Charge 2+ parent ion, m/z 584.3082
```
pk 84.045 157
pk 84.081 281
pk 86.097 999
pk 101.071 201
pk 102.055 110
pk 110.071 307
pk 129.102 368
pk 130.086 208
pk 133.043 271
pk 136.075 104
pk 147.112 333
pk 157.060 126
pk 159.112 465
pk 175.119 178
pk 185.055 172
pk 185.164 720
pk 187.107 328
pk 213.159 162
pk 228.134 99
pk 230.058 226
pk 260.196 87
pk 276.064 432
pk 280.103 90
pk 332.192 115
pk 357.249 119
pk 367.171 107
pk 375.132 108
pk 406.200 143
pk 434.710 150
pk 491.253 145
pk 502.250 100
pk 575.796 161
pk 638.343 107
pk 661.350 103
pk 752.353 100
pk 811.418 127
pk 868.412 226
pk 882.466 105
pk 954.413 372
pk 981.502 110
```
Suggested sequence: SVIGH[Carbamidomethyl]LHPHGG (0.20); else SVIGHLH[Carbamidomethyl]PHGG (0.20)
These differ only in where the modification sits.
Precursor neutral mass: 1166.602 Da
Peaks accounted for, assuming the first:
* 86.097 = L/I immonium
* 110.071 = H immonium
* 159.112 = a2
* 187.107 = b2
* 367.171 = y4
* 406.200 = y7^2+
* 434.710 = y8^2+
* 491.253 = y9^2+
* 502.250 = int(GH[Carbamidomethyl]LH)
* 868.412 = y8
* 981.502 = y9

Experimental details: Sample species: Mus musculus. Experimental condition: genotype: wild type. Proteins were cut into peptides with trypsin. Instrument: Q Exactive Plus (fragmentation by HCD).